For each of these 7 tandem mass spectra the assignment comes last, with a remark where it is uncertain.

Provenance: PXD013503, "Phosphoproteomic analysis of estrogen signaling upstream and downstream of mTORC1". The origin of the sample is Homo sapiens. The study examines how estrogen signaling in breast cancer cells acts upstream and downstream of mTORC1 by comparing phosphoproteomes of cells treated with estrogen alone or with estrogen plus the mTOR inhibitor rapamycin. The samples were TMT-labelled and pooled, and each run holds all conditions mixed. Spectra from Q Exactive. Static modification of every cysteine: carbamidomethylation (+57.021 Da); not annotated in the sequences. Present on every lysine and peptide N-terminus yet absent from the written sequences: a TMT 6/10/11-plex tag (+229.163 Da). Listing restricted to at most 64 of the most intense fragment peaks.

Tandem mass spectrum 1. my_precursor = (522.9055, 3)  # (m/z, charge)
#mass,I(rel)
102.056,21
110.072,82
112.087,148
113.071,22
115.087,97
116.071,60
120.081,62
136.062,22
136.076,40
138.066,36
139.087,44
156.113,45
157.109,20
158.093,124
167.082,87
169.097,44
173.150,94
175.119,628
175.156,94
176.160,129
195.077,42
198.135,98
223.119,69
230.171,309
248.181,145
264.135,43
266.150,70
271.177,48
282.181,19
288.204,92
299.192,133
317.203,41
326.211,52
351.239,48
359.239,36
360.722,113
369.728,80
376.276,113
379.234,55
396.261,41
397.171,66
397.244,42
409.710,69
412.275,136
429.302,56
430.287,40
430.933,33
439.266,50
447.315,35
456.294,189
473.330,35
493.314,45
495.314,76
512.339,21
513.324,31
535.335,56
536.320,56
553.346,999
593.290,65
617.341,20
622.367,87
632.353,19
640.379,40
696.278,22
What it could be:
- S(ph)LT(ph)RS(ph)PPAIR (0.99)
Calculated monoisotopic mass: 1565.6972 Da | Precursor mass error: -1.6 ppm | Explained intensity: 56% | Bond coverage: 6 of 9 | Residues whose order the peaks leave open: L2-S5
Labelled peaks: 553.346 y5, 175.119 y1, 230.171 whole tag, 456.294 y4, 112.087 immonium R-NH3, 412.275 b2-H3PO4, 158.093 y1-NH3, 288.204 y2, 622.367 y6-H3PO4, 266.150 int. PPA, 397.171 b1, 593.290 b3-H3PO4, 536.320 y5-NH3, 379.234 int. PPAI, 439.266 y4-NH3, 271.177 y2-NH3, 169.097 int. PA, 359.239 y3, 157.109 y1-H2O, 282.181 int. PAI

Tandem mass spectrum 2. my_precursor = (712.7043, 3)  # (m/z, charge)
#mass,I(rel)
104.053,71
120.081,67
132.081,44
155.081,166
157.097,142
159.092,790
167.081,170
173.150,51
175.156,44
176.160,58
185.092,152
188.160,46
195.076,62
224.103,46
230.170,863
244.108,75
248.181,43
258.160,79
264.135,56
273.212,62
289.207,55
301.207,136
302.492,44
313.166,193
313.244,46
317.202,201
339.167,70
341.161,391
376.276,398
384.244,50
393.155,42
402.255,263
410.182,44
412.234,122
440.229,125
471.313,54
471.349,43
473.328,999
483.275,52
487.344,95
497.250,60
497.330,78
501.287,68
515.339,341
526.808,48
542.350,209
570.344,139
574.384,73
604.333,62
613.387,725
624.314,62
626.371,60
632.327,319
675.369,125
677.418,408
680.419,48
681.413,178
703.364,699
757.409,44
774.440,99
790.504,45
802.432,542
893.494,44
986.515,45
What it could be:
- SPSMAVPSPGWVAS(ph)PK (0.99)
Calculated monoisotopic mass: 2135.0892 Da | Precursor mass error: +0.9 ppm | Explained intensity: 70% | Bond coverage: 8 of 15 | Residues whose order the peaks leave open: P2-S3, P7-S8, P9-S14
Labelled peaks: 473.328 y2, 230.170 whole tag, 159.092 immonium W, 613.387 y4-H3PO4, 703.364 b5, 802.432 b6, 376.276 y1, 341.161 int. PGW, 632.327 b4, 542.350 y3-H3PO4, 317.202 b1, 167.081 int. PS-H2O, 155.081 int. PG, 185.092 int. PS, 157.097 int. PS-CO, 675.369 a5, 440.229 int. PGWV, 774.440 a6, 244.108 int. GW, 104.053 immonium M, 339.167 int. PSPG, 501.287 b3, 624.314 int. PSPGWV, 604.333 a4, 289.207 a1, 483.275 b3-H2O, 526.808 y8-H3PO4++, 986.515 b8

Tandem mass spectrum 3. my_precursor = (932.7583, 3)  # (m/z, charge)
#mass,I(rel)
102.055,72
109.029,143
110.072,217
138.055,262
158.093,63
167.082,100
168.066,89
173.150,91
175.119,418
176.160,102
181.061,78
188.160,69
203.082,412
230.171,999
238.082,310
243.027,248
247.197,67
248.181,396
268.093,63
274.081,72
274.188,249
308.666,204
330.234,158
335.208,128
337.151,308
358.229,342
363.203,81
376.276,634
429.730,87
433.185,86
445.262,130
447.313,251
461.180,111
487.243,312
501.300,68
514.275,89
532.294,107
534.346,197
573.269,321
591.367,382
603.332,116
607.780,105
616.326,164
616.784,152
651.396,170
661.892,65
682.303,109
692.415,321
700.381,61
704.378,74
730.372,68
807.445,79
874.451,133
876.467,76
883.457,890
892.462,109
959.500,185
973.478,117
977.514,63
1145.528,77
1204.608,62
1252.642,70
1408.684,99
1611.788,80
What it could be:
- RDDIEDGDSMISSATS(ph)DTGSAK (0.80)
- RDDIEDGDSMISSAT(ph)SDTGSAK (0.10)
- RDDIEDGDSMISS(ph)ATSDTGSAK (0.05)
Labelled peaks for the leading candidate: 230.171 whole tag, 376.276 y1, 591.367 y4, 573.269 b8++, 692.415 y5, 487.243 b6++, 447.313 y2, 308.666 b3++, 534.346 y3, 616.326 b3, 616.784 b9++, 973.478 b6, 682.303 b10++, 607.780 b9-H2O++, 429.730 b5++, 807.445 y6, 1145.528 b8, 876.467 y7-H3PO4, 102.055 immonium E, 501.300 b2, 977.514 y8-H3PO4

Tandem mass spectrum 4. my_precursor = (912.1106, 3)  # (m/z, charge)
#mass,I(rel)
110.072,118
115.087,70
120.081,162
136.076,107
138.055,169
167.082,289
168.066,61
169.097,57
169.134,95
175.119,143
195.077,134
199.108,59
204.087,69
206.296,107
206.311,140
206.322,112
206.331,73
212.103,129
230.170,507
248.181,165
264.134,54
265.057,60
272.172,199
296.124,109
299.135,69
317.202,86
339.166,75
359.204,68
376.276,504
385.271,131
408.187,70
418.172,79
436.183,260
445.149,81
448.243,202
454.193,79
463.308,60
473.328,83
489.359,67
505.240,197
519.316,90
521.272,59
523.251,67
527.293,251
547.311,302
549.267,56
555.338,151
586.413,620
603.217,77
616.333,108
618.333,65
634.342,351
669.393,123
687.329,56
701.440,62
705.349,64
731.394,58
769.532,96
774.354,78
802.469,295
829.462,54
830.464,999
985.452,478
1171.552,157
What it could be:
- SMVSPVPS(ph)PTGTISVPNSCPASPR (0.85)
- SMVSPVPSPTGT(ph)ISVPNSCPASPR (0.05)
- SMVSPVPSPT(ph)GTISVPNSCPASPR (0.05)
Calculated monoisotopic mass: 2733.3070 Da | Precursor mass error: +1.1 ppm | Explained intensity: 45% | Bond coverage: 14 of 23 | Residues whose order the peaks leave open: P7-I13, S14-V15, P16-N17, P20-A21
Labelled peaks for the leading candidate: 830.464 b6, 230.170 whole tag, 985.452 y9, 634.342 b4, 547.311 b3, 802.469 a6, 527.293 y5, 448.243 b2, 272.172 y2, 1171.552 y11, 175.119 y1, 616.333 b4-H2O, 519.316 a3, 317.202 b1, 774.354 y7, 299.135 int. PNS, 359.204 y3, 731.394 b5, 687.329 y6

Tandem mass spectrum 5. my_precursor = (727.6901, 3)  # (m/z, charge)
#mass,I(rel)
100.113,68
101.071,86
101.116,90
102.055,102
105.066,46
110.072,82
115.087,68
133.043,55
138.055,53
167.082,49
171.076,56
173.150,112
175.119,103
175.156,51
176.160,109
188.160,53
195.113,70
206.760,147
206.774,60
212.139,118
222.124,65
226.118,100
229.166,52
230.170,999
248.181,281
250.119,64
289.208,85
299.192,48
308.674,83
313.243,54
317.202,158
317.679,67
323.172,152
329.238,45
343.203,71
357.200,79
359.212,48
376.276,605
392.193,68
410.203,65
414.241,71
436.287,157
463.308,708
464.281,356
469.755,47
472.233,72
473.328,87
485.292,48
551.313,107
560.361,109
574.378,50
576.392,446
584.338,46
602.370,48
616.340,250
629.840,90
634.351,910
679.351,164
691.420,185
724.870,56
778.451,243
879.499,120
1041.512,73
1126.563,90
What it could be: no reliable match

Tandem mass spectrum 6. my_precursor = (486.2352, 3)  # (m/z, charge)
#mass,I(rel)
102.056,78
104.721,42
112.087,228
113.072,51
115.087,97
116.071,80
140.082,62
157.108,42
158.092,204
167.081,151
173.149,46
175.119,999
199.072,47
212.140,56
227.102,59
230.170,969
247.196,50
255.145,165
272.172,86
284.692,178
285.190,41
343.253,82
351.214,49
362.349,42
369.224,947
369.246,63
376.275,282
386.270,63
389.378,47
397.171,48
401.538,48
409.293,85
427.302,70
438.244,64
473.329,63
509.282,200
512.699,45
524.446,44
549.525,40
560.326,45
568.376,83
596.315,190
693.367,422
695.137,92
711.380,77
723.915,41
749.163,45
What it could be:
- RLS(ph)PSAS(ph)PPR (0.95)
Calculated monoisotopic mass: 1455.6839 Da | Precursor mass error: -0.1 ppm | Explained intensity: 70% | Bond coverage: 4 of 9 | Residues whose order the peaks leave open: L2-S7
Labelled peaks: 175.119 y1, 230.170 whole tag, 369.224 y3, 693.367 y7-H3PO4, 112.087 immonium R-NH3, 158.092 y1-NH3, 509.282 y5-H3PO4, 596.315 y6-H3PO4, 284.692 b3-H3PO4++, 255.145 y2-NH3, 272.172 y2, 568.376 b3-H3PO4, 438.244 y4-H3PO4, 386.270 b1, 351.214 y3-H2O, 157.108 y1-H2O, 285.190 b3-H3PO4++ 13C

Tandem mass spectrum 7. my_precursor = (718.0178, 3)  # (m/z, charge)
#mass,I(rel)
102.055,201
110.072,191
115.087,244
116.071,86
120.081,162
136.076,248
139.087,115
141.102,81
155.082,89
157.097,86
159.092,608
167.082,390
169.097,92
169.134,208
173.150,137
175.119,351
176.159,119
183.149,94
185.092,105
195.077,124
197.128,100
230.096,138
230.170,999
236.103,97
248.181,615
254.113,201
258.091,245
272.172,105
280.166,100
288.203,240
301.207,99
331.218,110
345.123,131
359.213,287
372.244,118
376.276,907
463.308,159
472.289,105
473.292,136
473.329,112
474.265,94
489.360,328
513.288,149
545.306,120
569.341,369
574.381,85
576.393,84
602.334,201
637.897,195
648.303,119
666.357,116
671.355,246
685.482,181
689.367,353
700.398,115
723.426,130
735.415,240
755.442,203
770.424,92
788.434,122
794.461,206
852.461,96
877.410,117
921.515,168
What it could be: no reliable match